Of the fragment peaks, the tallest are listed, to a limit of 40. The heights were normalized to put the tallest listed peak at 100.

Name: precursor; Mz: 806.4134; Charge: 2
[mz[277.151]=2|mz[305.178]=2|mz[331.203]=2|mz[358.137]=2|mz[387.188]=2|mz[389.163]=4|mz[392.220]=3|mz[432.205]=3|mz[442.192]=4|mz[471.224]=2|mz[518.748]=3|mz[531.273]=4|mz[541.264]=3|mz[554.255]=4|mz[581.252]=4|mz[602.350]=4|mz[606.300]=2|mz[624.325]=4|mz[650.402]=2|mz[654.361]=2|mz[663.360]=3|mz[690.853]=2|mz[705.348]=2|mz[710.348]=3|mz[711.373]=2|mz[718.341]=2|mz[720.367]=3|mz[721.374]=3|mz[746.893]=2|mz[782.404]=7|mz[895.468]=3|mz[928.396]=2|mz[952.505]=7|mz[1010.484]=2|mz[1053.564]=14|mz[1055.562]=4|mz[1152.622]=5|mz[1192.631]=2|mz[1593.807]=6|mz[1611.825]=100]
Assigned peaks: none
Sequence: unassigned
Measured neutral mass: 1610.812 Da

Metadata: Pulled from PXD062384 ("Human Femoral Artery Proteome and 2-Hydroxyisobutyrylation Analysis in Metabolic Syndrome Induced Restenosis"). Sample source (organism): Homo sapiens. Proteins were cut into peptides with trypsin. Which instrument? timsTOF Pro. Fragments with a clear isotope pattern were recalculated as singly charged ions.